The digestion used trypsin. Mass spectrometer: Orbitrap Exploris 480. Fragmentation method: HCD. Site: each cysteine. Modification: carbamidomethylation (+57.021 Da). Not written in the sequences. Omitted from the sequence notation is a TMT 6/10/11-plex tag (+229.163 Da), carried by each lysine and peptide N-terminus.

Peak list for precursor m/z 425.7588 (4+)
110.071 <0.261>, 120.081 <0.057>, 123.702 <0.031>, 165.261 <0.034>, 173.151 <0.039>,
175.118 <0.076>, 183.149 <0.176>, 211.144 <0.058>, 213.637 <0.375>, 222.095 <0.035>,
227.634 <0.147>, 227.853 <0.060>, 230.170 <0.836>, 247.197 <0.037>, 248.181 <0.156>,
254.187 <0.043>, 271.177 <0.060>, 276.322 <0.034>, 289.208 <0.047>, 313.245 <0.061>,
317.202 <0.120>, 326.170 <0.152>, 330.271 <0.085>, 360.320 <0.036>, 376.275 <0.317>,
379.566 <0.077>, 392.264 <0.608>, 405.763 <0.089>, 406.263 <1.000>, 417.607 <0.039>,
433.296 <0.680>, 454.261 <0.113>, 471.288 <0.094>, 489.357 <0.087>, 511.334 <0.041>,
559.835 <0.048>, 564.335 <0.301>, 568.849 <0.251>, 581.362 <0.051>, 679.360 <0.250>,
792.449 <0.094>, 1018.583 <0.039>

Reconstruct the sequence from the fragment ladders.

The precursor, m/z 425.7588 with charge state 4+, has neutral mass 1699.006 Da.

y series, C-terminal end first, starting from the mass of water plus a proton (19.018):
y1 376.275: +357.257 = K(+229.16)
y2 433.296: +57.021 = G
y3 564.335: +131.039 = M
y4 679.360: +115.025 = maybe D
y5 792.449: +113.089 = L/I
What is left from the last y ion to MH+: 907.56 = an unassigned stretch

b ladder (N-terminus first), start = proton (1.007):
b1 317.202: +316.195 = S with the terminal +229.16
b2 454.261: +137.059 = H

Between the cleavages of b 454.261 and y 792.449, by the precursor mass: 454.31 = a gap that could be K(+229.16) + P

Sequence with mass gaps: SH[gap 454.31]L[gap 115.025]MGK. Read L as L or I.

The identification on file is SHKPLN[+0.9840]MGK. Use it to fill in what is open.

K[+229.1629]P weighs 454.311, for the gap of 454.31.
N[+0.9840] weighs 115.027, for the gap of 115.025.
The peptide's calculated mass is 1699.006 Da.

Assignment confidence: 99%
Annotated peaks:
  110.071 immonium H
  183.149 int(PL-CO)
  211.144 int(PL)
  227.634 b2++
  230.170 cleaved tag
  271.177 b3+++
  289.208 a1
  317.202 b1
  326.170 int(PLN[+0.9840])
  376.275 y1
  379.566 b6+++
  406.263 b3++
  433.296 y2
  454.261 b2
  511.334 b5++
  559.835 b6-H2O++
  564.335 y3
  568.849 b6++
  679.360 y4
  792.449 y5